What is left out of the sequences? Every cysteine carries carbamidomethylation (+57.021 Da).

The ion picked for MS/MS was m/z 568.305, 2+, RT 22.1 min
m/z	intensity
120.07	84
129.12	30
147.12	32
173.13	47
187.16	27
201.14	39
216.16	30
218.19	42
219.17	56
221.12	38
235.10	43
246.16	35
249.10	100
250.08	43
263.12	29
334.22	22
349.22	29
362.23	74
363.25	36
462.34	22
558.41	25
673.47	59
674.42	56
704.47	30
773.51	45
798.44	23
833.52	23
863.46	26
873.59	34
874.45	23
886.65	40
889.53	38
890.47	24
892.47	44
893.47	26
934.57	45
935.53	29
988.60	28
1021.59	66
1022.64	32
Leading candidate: FDAEIQTLAK
Reliability: confident
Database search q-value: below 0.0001
Source protein: Formyl transferase domain protein (Nmar_0223, A9A2Z1)
Precursor neutral mass: 1134.595 Da
Order not fixed by the main ion series: I5-Q6, T7-L8
Ions assigned:
129.12,y1-H2O
147.12,y1
218.19,y2
235.10,a2
263.12,b2
334.22,b3
558.41,b5-H2O
673.47,y6
704.47,b6
873.59,y8
874.45,y8 13C
988.60,y9

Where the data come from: This one is from Nitrosopumilus maritimus SCM1. Sample conditions: strain: SCM1; material: whole cells; medium: trace metal clean medium with 1 mM ammonia. The protein sample was treated with trypsin for digestion. The peptides were measured on Orbitrap Fusion. Low-resolution MS/MS; allow 0.5 m/z on fragment masses.